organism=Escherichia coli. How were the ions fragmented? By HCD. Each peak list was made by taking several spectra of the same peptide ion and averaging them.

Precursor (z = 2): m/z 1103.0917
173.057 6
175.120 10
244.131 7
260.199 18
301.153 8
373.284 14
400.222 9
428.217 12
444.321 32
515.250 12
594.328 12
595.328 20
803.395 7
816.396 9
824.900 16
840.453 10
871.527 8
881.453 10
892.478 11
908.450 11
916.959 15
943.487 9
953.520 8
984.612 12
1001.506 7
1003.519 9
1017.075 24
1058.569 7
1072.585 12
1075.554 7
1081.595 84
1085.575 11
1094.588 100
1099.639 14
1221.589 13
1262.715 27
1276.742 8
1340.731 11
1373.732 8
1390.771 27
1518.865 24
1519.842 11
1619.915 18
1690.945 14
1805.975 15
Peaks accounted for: y2 +LK (260.199), y3 +L (373.284), y4 +A (444.321), y8 (871.527), y9 +I (984.612), y10 +D (1099.639), y11 +Y (1262.715), y12 +Q (1390.771), y13 +K (1518.865), y14 +T (1619.915), y15 +A (1690.945), y16 +D (1805.975), y18^2 +KV (1017.075), b1 +(+43.01)-E (173.057), b2 +K (301.153), b3 +V (400.222), b4 +D (515.250), b8 (943.487), b10 +YD (1221.589), b14^2 (824.900), b15^2 +I (881.453), b16^2 +A (916.959), y12-NH3 (1373.732), b14-NH3^2 (816.396), b16-NH3^2 (908.450), prec-NH3^2 (1094.588), int INEA (428.217)
Proposed sequence: (+43.01)-EKVDATKQYDINEAIALLK
Confidence in the match: 0.99
Formula: C97H161N25O33
Calculated monoisotopic mass: 2204.1689 Da
Matched intensity: 66%
Cleavages seen: 15 of 18